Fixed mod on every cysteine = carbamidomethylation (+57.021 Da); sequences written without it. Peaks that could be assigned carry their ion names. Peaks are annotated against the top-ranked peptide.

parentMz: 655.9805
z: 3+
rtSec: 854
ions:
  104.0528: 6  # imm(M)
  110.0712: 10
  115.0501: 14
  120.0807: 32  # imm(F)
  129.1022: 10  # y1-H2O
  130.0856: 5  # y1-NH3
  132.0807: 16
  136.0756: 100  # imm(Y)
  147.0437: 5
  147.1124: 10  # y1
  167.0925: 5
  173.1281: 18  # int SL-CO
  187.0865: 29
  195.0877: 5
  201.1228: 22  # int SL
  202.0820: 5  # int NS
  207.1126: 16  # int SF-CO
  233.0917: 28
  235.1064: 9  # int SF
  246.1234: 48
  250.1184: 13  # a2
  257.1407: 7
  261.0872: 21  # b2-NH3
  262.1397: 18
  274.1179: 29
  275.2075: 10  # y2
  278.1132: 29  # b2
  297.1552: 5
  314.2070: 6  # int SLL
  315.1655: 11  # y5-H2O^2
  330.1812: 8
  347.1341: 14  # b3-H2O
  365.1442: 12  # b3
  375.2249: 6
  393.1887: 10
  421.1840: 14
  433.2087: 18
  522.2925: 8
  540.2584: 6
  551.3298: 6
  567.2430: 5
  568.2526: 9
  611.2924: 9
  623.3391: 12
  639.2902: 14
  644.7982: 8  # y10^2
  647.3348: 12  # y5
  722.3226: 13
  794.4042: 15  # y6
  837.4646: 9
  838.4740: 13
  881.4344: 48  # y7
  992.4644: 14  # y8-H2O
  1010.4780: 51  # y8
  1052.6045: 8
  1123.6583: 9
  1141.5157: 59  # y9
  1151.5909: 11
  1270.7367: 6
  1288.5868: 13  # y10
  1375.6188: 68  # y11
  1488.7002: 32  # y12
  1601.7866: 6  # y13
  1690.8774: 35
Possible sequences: {"YNSLLSFMESFNEEKK": "confident, 99%"}
Modifications: none
Monoisotopic mass: 1964.9190 Da
Intensity explained: 60%
Cleavages seen: 12 of 15
Precursor neutral mass: 1964.920 Da
Stretches of unproven order: Y1-N2, N12-E14

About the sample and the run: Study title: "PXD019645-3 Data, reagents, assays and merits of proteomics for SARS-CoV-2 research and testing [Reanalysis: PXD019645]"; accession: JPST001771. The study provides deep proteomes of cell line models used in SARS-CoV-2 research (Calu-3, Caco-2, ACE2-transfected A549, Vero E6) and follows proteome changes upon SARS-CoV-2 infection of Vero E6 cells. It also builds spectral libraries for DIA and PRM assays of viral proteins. Recorded for this sample: material: cells. The digest was prepared with trypsin. Mass spectrometer: Orbitrap Fusion Lumos.